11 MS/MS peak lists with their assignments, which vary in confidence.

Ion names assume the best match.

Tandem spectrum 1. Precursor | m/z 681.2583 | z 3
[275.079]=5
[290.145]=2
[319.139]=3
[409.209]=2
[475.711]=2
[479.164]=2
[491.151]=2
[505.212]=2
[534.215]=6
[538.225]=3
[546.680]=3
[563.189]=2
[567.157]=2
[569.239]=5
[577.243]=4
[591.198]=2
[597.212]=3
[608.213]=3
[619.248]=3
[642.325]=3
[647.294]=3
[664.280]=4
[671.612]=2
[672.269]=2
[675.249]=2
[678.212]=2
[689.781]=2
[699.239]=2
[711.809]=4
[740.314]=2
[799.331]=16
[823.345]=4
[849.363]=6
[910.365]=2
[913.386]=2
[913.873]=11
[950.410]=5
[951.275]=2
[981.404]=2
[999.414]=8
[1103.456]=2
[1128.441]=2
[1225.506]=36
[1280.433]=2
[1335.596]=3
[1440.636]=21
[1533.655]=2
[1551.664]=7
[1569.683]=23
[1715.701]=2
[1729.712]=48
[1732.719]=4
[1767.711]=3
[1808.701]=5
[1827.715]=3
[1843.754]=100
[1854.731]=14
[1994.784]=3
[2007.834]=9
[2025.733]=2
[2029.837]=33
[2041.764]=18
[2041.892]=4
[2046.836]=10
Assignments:
ion	m/z
y2	290.15
y4	534.22
y5	647.29
y7	849.36
y8	950.41
y8^2	475.71
y14	1732.72
y15^2	910.37
b4	567.16
b8^2	546.68
b9^2	597.21
b10	1280.43
y11-17^2	672.27
y14-17	1715.70
p-18^3	675.25
p	2041.76
Leading candidate: C[Cysteinyl]SQEDHC[Carbamidomethyl]LTSDLEDDR [0.40]; anything else [0.60]
Precursor neutral mass: 2040.753 Da

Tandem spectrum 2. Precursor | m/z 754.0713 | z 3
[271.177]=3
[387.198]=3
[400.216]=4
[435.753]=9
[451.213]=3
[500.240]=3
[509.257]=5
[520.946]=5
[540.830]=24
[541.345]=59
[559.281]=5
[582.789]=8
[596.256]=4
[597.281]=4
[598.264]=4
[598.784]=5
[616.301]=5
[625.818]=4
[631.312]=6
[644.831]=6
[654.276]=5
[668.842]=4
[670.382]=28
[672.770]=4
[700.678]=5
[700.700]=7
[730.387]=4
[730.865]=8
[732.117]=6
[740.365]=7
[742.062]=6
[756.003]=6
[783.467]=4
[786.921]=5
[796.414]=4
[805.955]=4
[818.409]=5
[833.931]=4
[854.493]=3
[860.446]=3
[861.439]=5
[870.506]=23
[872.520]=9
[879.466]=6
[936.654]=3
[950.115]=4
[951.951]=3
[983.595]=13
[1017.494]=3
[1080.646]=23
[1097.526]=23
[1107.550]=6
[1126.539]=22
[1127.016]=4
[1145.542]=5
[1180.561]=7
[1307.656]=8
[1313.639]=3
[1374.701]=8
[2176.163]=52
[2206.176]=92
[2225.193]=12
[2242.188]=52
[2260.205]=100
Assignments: nothing assigned
Leading candidate: no peptide assigned
Precursor neutral mass: 2259.192 Da

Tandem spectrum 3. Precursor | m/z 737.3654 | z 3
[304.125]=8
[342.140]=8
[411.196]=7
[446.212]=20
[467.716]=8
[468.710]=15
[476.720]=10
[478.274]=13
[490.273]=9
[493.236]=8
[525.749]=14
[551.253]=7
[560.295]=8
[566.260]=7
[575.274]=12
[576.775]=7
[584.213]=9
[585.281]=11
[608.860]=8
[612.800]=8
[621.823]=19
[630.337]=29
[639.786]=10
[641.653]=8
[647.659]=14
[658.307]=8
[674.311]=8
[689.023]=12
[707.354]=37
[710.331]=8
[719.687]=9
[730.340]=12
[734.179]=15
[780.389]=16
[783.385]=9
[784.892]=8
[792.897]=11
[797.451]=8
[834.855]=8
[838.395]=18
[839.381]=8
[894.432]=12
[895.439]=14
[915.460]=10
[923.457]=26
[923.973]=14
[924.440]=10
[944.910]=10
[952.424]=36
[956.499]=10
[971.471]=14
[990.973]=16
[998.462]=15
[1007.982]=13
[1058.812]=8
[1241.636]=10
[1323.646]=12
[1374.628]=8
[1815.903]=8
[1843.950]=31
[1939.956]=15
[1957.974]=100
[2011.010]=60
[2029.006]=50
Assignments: nothing assigned
Leading candidate: unassigned
Precursor neutral mass: 2209.074 Da

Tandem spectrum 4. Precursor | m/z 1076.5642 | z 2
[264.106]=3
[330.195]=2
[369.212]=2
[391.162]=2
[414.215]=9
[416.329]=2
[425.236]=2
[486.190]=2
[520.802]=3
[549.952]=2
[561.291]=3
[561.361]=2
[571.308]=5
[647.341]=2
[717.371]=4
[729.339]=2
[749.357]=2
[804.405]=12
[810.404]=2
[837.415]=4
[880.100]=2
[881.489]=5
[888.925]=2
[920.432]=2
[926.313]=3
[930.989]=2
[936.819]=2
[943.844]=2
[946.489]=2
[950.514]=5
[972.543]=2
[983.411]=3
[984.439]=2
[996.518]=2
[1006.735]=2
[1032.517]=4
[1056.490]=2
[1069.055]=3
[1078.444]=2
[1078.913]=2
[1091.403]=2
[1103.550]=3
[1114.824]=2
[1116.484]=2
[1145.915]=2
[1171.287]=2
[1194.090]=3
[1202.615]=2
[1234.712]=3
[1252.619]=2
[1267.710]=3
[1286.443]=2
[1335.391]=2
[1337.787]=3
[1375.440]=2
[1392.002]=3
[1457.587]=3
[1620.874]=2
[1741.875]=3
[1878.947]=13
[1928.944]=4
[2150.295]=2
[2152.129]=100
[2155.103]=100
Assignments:
ion	m/z
y7	717.37
y8	804.41
y10	1032.52
y11	1103.55
y12	1202.62
y17^2	881.49
b3	391.16
b7	837.42
b8	950.51
p	2152.13
Leading candidate: DFQPVLHLVALN[Deamidated]SPLSGGMR [0.85]; anything else [0.15]
Formula: C96H154N26O28S | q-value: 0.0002 | Protein: Collagen alpha-1(XVIII) chain (COL18A1, P39060) | Residues: 1576-1595 | Protein's organism: Homo sapiens | Precursor neutral mass: 2151.114 Da

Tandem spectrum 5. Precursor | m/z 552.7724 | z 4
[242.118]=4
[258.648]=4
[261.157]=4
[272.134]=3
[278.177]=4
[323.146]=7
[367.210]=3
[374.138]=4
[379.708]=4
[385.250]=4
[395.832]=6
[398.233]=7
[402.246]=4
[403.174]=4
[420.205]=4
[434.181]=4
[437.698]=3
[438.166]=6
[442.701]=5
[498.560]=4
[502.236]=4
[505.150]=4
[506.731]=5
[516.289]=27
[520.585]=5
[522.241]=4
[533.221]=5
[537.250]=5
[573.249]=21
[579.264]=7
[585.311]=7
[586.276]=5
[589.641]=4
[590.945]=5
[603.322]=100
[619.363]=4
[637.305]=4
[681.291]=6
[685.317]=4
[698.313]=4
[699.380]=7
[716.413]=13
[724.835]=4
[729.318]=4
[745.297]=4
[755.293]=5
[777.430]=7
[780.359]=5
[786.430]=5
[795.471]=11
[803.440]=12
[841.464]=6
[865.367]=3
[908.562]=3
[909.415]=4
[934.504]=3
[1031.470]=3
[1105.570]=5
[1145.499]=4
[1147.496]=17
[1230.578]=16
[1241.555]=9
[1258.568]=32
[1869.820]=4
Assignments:
ion	m/z
y3	402.25
y4	516.29
y4^2	258.65
y5	603.32
y6	716.41
y7	803.44
b3	323.15
b4	438.17
b6	681.29
b10	1145.50
b10^2	573.25
b11	1258.57
y2-17	272.13
y5-18	585.31
y6-17	699.38
b8-18	865.37
b9-18^2	506.73
b11-17	1241.56
a11	1230.58
LF internal	261.16
Leading candidate: GHQDKDTTFDLFSISNINR [0.99]
Formula: C95H146N28O33 | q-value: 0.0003 | Protein: Thrombospondin-2 (THBS2, P35442) | Residues: 19-37 | Protein's organism: Homo sapiens | Precursor neutral mass: 2207.060 Da

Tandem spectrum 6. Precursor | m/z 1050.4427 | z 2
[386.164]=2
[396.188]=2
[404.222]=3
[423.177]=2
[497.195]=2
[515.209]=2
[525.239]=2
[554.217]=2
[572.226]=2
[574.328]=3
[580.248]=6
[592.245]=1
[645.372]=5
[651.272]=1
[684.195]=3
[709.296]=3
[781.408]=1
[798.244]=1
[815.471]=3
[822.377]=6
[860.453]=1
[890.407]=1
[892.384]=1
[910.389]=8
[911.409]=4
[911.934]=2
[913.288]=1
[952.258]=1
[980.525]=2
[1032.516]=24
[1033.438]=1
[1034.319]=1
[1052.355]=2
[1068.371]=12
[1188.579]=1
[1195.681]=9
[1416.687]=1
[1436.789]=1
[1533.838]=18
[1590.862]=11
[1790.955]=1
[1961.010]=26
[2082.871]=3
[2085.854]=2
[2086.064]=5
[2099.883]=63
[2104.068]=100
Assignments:
ion	m/z
y5	580.25
y6	709.30
y7	822.38
y9	1032.52
y13	1416.69
b5	684.20
b6	798.24
b9	1068.37
p	2099.88
Leading candidate: C[Cysteinyl]GPC[Carbamidomethyl]FNNGVPILEGTSC[Carbamidomethyl]R [0.35]; anything else [0.65]
Precursor neutral mass: 2098.871 Da

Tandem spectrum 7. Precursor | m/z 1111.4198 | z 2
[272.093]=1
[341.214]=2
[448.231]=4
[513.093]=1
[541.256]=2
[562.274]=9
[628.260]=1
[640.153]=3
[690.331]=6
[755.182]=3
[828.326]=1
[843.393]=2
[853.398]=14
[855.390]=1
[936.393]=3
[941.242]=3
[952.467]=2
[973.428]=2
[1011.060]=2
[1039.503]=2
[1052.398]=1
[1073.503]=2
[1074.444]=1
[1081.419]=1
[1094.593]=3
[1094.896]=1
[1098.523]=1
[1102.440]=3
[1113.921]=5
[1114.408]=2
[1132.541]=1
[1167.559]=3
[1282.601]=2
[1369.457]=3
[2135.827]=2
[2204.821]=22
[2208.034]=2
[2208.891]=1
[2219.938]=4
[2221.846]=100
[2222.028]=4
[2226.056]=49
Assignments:
ion	m/z
y3	448.23
y4	562.27
y5	690.33
y6	853.40
y7	952.47
y8	1039.50
y9	1167.56
b4	640.15
b5	755.18
b7	941.24
b11	1369.46
p	2221.85
Leading candidate: C[Cysteinyl]EC[Carbamidomethyl]QDGENQSVYQNLC[Carbamidomethyl]R [0.85]; anything else [0.15]
Formula: C84H132N28O35S4 | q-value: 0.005 | Protein: Integrin beta-5 (ITGB5, P18084) | Residues: 498-514 | Protein's organism: Homo sapiens | Precursor neutral mass: 2220.825 Da

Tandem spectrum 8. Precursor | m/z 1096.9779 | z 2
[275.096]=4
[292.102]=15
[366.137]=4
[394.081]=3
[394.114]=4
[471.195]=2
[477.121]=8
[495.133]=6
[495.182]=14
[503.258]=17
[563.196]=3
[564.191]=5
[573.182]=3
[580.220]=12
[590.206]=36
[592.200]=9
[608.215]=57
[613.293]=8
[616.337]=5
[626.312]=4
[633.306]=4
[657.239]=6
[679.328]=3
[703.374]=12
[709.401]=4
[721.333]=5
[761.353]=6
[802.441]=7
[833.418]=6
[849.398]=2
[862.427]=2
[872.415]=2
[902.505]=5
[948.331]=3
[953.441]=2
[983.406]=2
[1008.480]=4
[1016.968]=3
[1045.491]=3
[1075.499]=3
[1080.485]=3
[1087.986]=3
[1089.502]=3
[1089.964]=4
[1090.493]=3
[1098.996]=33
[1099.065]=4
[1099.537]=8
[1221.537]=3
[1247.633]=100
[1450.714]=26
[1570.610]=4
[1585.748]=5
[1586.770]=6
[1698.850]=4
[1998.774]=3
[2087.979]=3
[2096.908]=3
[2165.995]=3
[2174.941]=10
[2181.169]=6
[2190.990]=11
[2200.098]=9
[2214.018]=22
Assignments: nothing assigned
Leading candidate: none found
Precursor neutral mass: 2191.941 Da

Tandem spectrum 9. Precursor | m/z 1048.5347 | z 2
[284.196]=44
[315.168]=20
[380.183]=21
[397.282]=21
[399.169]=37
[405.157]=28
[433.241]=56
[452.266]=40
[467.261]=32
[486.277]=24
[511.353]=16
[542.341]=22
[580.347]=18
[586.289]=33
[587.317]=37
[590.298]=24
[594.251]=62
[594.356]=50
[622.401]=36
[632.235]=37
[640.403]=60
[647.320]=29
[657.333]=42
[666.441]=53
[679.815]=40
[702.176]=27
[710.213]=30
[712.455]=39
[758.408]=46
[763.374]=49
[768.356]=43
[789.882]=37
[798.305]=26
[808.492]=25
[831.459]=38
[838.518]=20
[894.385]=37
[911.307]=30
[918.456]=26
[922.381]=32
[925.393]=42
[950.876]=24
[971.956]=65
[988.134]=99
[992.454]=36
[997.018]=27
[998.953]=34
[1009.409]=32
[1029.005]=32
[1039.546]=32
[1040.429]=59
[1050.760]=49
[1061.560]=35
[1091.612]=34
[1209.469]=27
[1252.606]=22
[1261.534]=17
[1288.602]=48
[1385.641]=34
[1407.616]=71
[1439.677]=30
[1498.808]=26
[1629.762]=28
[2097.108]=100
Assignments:
ion	m/z
y3	380.18
y12	1385.64
b4	397.28
b7	640.40
b9	808.49
b12	1091.61
b7-18	622.40
p-18^2	1039.55
Leading candidate: LLAVAATAPPDAPNREEVFD [0.70]; anything else [0.30]
Precursor neutral mass: 2095.055 Da

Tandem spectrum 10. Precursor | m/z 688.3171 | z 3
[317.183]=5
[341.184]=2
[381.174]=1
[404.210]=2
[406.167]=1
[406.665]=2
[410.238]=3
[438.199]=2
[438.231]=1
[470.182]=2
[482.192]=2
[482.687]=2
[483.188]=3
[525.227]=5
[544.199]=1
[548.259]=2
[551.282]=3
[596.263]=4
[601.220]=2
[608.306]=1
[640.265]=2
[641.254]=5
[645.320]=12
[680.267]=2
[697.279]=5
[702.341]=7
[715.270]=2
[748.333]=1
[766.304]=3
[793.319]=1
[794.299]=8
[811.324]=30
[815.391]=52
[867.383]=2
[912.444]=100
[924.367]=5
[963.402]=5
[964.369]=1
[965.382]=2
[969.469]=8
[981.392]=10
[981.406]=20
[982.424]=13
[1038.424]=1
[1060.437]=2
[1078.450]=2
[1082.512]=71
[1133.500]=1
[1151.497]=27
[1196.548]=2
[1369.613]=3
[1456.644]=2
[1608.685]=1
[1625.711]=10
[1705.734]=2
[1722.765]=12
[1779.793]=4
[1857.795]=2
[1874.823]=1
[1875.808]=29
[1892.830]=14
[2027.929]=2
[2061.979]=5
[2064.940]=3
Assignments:
ion	m/z
y14	1608.69
y15	1722.77
y8-18	965.38
y8-18^2	483.19
y15-17	1705.73
b4-17	438.23
Leading candidate: ILNNGHAFNVEFDDSQDK [0.25]; FNPYDSSRREQM[Oxidation]ADMAK isolated at M+1 [0.10]; FNPYDSSRREQMADM[Oxidation]AK isolated at M+1 [0.10]; anything else [0.55]
Precursor neutral mass: 2061.929 Da

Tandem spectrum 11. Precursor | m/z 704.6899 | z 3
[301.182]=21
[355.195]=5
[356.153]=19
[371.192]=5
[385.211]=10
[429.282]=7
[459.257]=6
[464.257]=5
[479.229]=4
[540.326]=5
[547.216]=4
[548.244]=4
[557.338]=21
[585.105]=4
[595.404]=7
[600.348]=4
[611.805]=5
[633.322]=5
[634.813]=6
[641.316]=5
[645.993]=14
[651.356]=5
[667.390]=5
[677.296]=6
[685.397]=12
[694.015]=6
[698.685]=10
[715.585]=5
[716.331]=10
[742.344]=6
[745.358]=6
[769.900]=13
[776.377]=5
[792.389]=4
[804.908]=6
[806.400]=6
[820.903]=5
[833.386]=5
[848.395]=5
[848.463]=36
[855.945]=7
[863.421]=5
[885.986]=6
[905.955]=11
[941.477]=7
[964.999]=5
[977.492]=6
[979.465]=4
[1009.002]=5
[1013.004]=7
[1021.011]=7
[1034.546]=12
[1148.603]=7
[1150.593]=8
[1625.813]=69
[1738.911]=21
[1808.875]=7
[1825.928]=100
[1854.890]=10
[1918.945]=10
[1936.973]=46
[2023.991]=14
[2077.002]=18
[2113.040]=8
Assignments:
ion	m/z
y3	301.18
y4	429.28
y5	557.34
y6	685.40
y14^2	855.95
y15	1825.93
y16^2	977.49
y17^2	1021.01
y15-17	1808.88
y16-17	1936.97
y17-17	2023.99
p-18^3	698.69
Leading candidate: ASQDIN[Deamidated]SYLTWFQQKPGK [0.35]; ASQDINSYLTWFQQKPGK isolated at M+1 [0.20]; anything else [0.45]
Precursor neutral mass: 2111.048 Da

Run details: The sample derives from Homo sapiens. Tissue ground in liquid nitrogen, lysed in Triton X-100 buffer with protease inhibitors, acetone precipitated, trypsin digested, reduced and alkylated, desalted on Strata X SPE; Khib peptide enrichment for the modification analysis; timsTOF Pro LC-MS/MS. For digestion, trypsin was used. Spectra were acquired on timsTOF Pro. Fragment peaks have been charge-reduced to 1+ wherever their charge could be determined.